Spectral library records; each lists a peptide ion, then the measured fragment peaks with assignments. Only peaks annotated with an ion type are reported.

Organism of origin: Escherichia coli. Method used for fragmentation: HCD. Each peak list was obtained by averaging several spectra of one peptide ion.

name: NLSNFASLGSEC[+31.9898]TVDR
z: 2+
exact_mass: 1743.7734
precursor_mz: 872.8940
mzs: [158.092,175.119,200.139,211.107,228.134,290.145,297.155,315.165,333.155,349.149,389.214,411.198,412.185,465.163,490.264,559.257,576.280,585.267,630.286,647.312,716.350,898.343]
intensities: [37,688,1000,147,788,104,271,184,48,199,40,123,99,110,53,167,294,121,72,51,104,312]
ion: ["y1-17","y1","a2","b2-17","b2","y2","b3-18","b3","int NFA","int SNF","y3","b4-18","b4-17","int EC[+31.9898]TV","y4","b5-17","b5","y11^2+","b6-17","b6","b7-18","y8"]
Estimated confidence: 99%